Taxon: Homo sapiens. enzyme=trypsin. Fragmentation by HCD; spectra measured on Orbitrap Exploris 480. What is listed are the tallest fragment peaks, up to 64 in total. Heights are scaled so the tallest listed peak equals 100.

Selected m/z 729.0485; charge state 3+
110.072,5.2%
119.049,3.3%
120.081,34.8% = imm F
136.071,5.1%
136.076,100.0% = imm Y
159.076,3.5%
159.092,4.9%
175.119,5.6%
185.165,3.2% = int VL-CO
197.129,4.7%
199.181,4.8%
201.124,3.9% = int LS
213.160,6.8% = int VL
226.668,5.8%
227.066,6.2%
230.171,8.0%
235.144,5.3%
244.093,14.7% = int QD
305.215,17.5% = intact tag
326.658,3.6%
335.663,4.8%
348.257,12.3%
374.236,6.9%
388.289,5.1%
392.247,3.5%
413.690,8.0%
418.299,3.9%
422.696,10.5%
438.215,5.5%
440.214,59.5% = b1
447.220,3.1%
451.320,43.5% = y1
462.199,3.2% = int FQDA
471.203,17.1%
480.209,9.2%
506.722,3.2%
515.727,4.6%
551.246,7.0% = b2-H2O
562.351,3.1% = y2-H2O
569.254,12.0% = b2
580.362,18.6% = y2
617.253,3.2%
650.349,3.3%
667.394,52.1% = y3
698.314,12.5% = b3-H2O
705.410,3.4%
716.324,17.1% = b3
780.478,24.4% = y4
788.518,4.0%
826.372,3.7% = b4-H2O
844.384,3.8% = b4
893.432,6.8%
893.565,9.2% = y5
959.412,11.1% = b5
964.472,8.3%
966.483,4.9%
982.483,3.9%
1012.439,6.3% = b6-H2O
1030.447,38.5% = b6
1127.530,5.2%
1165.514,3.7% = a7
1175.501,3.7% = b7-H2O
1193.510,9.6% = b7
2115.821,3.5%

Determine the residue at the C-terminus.
It is lysine (K).

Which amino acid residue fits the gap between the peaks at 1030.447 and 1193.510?
Delta = 163.063; match: tyrosine (Y) (residue mass 163.063).

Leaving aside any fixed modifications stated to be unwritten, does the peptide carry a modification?
Yes, the following: a TMTpro tag on the N-terminus, dioxidation on C1 and a TMTpro tag on K13.

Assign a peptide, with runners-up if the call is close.
[+304.2071]-C[+31.9898]EFQDAYVLLSEK[+304.2071] 0.90

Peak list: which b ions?
b1, b2, b3, b4, b5, b6 and b7.

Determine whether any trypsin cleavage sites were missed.
Zero missed sites.

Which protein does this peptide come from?
60 kDa heat shock protein, mitochondrial (HSPD1, P10809), residues 237 to 249.

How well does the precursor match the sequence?
The computed m/z is 729.0496; the error is therefore -1.5 ppm.